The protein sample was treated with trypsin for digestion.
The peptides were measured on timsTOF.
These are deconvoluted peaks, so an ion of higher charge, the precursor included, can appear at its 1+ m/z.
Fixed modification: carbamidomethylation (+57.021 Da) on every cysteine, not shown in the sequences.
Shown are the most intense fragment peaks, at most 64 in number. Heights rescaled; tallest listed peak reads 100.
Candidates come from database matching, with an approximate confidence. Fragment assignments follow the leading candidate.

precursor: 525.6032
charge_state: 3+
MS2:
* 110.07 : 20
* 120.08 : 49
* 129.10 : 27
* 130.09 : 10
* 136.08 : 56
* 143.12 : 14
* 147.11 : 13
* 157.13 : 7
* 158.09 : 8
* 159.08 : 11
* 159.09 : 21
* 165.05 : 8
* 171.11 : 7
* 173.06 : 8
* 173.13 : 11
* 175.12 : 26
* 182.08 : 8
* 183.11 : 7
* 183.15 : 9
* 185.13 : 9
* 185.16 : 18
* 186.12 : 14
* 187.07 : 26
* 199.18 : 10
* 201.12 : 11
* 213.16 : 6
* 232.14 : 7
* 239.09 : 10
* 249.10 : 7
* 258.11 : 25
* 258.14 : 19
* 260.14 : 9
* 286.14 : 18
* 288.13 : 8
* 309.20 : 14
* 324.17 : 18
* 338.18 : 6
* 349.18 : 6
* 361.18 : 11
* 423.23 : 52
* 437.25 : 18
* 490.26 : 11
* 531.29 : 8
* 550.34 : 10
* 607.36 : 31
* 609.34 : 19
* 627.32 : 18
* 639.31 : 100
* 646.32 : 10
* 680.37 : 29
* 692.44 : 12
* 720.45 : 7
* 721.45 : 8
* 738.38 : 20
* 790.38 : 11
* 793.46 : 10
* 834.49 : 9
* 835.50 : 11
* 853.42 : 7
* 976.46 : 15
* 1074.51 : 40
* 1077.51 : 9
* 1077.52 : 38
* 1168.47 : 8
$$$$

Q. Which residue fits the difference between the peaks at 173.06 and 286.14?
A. They sit 113.08 apart, and that matches leucine or isoleucine (L/I) (residue mass 113.08).

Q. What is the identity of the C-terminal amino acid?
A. It is lysine (K).

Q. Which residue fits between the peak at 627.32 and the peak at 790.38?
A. Observed difference: 163.06. Matching residue: tyrosine (Y). Residue mass: 163.06.

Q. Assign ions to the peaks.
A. 136.08 imm. Y, 129.10 y1-H2O, 159.09 imm. W, 110.07 imm. H, 258.14 a3, 286.14 b3, 627.32 y6, 976.46 y8, 147.11 y1, 490.26 y5, 790.38 y7, 130.09 y1-NH3, 1077.51 y9, 173.06 b2

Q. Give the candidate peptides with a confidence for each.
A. DGLLVTWYHAANSK
Chance of being right: 0.99
Lower-ranked matches: none found

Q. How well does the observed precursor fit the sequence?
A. The computed m/z is 525.6036; the error is therefore -0.7 ppm.

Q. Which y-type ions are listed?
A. y1, y5, y6, y7, y8 and y9.

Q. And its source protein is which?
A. Protein FAM151A (Fam151a, Q8QZW3), residues 70 to 83.